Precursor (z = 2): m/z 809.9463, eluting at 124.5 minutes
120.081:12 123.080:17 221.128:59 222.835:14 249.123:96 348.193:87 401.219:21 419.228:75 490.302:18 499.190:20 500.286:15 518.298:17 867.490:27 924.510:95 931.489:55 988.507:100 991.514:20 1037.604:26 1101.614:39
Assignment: TFVAVLGPLQDIM[+15.9949]AK
Certainty: probable
Elemental formula: C74H123N17O21S; Precursor error: -1.2 ppm; From protein: cGMP-dependent protein kinase (CHLRE_12g493250v5, A8JDQ7); Neutral mass: 1617.878 Da
Peak assignments: 120.081 immonium F | 221.128 a(2) | 249.123 b(2) | 348.193 b(3) | 401.219 b(4)-H2O | 419.228 b(4) | 490.302 a(5) | 500.286 b(5)-H2O | 518.298 b(5) | 867.490 y(8)-CH4SO | 924.510 y(9)-CH4SO | 931.489 y(8) | 988.507 y(9) | 1037.604 y(10)-CH4SO | 1101.614 y(10)

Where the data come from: Material from Chlamydomonas reinhardtii was analysed. Recorded for this sample: material: soluble secretome of mating gametes; extract: SDS-PAGE gel slice, tryptic digest. The digest was prepared with trypsin. Spectra from Orbitrap Fusion.